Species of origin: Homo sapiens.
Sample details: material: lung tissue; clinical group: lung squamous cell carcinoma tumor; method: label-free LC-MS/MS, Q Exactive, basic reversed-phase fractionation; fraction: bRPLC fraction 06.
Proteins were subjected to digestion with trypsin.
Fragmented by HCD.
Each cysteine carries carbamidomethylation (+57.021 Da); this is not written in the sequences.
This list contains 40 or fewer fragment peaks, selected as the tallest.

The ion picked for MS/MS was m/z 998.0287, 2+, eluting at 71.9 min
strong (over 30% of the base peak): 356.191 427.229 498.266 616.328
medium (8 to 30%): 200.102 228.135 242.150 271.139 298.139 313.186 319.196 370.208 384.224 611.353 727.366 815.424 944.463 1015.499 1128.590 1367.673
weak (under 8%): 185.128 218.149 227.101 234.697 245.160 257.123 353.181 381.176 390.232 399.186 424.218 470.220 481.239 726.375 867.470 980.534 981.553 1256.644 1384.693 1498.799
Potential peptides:
* [+43.0058]-ALQAAIQQLAEAQPEATAK (firm, 99%)
PTMs: carbamylation on the N-terminus
Theoretical neutral mass: 1994.0433 Da
Intensity explained: 94%
Organism: Homo sapiens
Peaks accounted for: 427.229 = b4 | 616.328 = y6 | 498.266 = b5 | 356.191 = b3 | 242.150 = int(LQ) | 228.135 = b2 | 1015.499 = y10 | 1128.590 = y11 | 313.186 = int(LQA) | 815.424 = y8 | 727.366 = y7-17 | 384.224 = int(LQAA) | 1367.673 = y13-17 | 298.139 = int(PEA) | 271.139 = int(QAA) | 944.463 = y9 | 200.102 = int(QA) | 319.196 = y3 | 611.353 = b6 | 370.208 = int(IQQ) | 218.149 = y2 | 980.534 = b9 | 390.232 = y4 | 1384.693 = y13 | 185.128 = int(AI) | 867.470 = b8 | 481.239 = b5-17 | 227.101 = int(PE) | 399.186 = int(PEAT) | 1256.644 = y12 | 726.375 = y7-18 | 257.123 = int(QQ) | 470.220 = int(PEATA)